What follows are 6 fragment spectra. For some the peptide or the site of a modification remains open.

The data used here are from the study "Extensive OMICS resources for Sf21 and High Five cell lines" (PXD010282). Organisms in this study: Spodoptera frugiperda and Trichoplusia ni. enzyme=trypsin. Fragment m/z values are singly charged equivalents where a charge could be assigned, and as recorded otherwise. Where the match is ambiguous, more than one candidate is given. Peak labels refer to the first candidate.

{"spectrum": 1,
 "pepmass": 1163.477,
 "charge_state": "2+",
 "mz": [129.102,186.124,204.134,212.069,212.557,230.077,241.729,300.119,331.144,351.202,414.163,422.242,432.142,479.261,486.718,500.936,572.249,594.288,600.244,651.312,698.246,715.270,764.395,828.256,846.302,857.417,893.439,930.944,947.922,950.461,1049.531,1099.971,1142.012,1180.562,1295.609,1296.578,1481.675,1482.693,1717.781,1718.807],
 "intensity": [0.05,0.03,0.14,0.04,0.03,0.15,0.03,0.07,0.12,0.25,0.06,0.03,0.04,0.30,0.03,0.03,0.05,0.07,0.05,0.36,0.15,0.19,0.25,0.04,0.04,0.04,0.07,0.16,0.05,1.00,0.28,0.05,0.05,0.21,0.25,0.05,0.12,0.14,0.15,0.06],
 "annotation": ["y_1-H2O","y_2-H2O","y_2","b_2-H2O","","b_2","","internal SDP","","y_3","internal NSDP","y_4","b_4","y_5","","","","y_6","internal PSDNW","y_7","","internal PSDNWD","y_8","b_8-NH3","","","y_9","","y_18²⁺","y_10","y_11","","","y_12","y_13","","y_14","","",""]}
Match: DNSDPSDNWDMVGELGDGAFGK
Confidence in the match: high
Theoretical neutral mass: 2324.9492 Da
Share of listed intensity explained: 78%
Neutral mass: 2324.939 Da

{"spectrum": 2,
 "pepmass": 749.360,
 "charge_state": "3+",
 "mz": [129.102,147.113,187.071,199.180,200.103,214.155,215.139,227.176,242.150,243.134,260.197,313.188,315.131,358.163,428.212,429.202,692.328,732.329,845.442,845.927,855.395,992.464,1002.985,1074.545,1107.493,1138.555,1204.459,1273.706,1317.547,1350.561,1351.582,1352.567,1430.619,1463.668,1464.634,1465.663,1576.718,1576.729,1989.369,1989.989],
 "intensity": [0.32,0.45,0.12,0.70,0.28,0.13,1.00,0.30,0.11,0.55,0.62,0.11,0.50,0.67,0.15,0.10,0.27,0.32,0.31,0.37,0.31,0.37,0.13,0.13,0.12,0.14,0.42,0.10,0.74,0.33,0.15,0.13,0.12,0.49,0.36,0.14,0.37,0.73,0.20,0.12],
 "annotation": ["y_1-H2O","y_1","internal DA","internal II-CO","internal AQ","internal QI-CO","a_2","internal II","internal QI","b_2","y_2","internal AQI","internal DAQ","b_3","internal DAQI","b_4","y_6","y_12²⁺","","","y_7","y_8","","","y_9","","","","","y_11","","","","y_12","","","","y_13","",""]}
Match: LEDAQIILDQDHYGMEDIK
Confidence in the match: high
Theoretical neutral mass: 2245.0573 Da
Share of listed intensity explained: 70%
Species: Trichoplusia ni
Neutral mass: 2245.058 Da

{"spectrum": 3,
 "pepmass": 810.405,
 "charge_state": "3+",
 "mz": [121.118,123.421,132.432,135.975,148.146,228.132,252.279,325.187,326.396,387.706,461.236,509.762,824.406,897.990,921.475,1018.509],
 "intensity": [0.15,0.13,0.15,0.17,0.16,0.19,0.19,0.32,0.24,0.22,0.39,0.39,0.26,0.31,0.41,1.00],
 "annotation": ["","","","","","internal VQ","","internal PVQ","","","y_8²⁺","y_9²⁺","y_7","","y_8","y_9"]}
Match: NC(+57.02)GEITITPVQPTPPPEPQPEK
Confidence in the match: low
Neutral mass: 2428.193 Da

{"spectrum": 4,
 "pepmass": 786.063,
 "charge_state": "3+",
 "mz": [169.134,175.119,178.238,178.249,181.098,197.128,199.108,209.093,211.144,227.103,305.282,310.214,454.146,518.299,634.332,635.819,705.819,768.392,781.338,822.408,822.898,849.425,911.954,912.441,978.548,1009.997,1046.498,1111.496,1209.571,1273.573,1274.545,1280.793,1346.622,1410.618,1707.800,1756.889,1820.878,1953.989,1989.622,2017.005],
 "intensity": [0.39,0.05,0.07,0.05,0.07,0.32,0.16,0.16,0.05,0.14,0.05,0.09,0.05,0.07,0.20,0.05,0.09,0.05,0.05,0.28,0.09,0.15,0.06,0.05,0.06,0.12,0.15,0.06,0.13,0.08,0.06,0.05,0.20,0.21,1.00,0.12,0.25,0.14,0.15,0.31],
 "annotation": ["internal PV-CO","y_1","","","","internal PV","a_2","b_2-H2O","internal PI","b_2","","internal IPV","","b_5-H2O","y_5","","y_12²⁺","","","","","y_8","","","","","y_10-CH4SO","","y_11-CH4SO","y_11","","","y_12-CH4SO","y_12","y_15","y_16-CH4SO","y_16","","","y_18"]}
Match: EPIPVLPTVHYNM(+15.99)GGTPTNFR
Confidence in the match: fairly high
Theoretical neutral mass: 2355.1682 Da
Share of listed intensity explained: 74%
Neutral mass: 2355.167 Da

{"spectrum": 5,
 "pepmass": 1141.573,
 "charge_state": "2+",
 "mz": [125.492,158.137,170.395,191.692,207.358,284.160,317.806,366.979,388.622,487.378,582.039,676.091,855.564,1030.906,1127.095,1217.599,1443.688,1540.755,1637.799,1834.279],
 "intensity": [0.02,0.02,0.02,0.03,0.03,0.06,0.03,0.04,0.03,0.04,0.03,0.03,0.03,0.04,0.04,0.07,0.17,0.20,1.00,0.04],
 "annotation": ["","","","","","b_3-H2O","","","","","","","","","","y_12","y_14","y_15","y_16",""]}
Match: TTVITEPPPEPEQGTSGVVSEK
Confidence in the match: low
Neutral mass: 2281.131 Da

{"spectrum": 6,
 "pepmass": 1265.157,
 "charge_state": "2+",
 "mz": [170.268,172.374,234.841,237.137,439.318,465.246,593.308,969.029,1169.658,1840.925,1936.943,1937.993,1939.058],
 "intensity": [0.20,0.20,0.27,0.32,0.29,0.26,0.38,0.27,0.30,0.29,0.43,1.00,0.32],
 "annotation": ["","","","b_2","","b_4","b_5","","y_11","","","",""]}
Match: HVLDQPPLEDTDGPIALIMTPTR
Confidence in the match: low
Neutral mass: 2528.299 Da